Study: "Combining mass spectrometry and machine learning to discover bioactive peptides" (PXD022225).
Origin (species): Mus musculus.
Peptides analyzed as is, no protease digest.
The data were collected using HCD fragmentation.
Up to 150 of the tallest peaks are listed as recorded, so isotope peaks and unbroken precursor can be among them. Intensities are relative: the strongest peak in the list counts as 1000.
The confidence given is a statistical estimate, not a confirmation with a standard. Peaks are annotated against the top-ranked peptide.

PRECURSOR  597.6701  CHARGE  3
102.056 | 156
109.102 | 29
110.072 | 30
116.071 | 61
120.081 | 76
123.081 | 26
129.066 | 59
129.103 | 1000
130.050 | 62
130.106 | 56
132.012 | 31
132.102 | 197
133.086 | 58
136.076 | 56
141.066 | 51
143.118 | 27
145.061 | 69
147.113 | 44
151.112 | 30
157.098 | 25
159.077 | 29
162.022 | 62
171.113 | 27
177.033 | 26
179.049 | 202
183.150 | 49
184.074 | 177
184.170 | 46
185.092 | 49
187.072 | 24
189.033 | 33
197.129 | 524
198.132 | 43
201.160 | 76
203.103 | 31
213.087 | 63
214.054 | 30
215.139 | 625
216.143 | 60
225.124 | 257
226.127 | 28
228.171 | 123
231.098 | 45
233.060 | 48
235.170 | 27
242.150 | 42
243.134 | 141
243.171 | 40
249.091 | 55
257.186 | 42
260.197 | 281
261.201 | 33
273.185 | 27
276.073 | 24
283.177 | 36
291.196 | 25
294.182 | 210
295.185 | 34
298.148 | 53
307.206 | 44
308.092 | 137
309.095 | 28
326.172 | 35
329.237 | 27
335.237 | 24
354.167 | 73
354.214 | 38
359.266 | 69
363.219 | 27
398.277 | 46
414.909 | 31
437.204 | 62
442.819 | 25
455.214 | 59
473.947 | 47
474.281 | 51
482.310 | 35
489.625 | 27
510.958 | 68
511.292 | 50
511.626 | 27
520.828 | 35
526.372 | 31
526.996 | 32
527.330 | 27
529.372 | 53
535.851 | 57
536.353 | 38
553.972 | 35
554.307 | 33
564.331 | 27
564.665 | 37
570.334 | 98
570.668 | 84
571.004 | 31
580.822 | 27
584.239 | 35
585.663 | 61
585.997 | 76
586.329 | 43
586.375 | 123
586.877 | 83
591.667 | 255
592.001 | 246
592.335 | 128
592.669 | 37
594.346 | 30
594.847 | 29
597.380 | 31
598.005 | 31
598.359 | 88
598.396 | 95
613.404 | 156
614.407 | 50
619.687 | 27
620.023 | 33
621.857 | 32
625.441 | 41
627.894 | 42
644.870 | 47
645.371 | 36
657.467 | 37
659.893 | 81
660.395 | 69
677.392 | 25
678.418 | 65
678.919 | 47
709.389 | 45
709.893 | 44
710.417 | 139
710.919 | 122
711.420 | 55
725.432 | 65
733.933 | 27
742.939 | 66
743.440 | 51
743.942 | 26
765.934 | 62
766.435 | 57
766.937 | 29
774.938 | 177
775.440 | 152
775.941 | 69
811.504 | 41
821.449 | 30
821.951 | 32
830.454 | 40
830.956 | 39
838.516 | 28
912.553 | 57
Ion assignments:
- 215.139: a2+
- 260.197: y2+
- 225.124: b2-H2O+
- 591.667: precursor-H2O+++
- 592.001: precursor-H2O+++ 13C
- 132.102: y1+
- 774.938: y14++
- 102.056: a1+
- 775.440: y14++ 13C
- 243.134: b2+
- 710.417: y13++
- 592.335: precursor-H2O+++ 13C2
- 586.375: y11++
- 710.919: y13++ 13C
- 586.877: y11++ 13C
- 659.893: y12++
- 354.167: b3-H2O+
- 660.395: y12++ 13C
- 359.266: y3+
- 775.941: y14++ 13C2
- 742.939: y14-CH4SO++
- 678.418: y13-CH4SO++
- 765.934: y14-H2O++
- 216.143: a2+ 13C
- 455.214: b4-H2O+
- 766.435: y14-H2O++ 13C
- 535.851: y10++
- 711.420: y13++ 13C2
- 529.372: y5+
- 743.440: y14-CH4SO++ 13C
- 474.281: y13+++ 13C
- 473.947: y13+++
- 678.919: y13-CH4SO++ 13C
- 398.277: internal VKAV
- 627.894: y12-CH4SO++
- 243.171: y2-NH3+
- 830.454: b15++
- 830.956: b15++ 13C
- 536.353: y10++ 13C
- 592.669: precursor-H2O+++ 13C3
- 657.467: y6+
- 261.201: y2+ 13C
- 821.951: b15-H2O++ 13C
- 821.449: b15-H2O++
- 766.937: y14-H2O++ 13C2
- 226.127: b2-H2O+ 13C
- 329.237: y6++
- 743.942: y14-CH4SO++ 13C2
- 442.819: y8++
Possible identities:
1) ELETM(+15.99)TGEKVKAVVKL, confident, 99%
Mods: oxidation on M5
Chemical formula: C78H139N19O26S
Theoretical neutral mass: 1789.9859 Da
Matched intensity: 42%
Organism: Mus musculus
Residues whose order the peaks leave open: E1-L2, G7-E8, K9-V10, A12-V13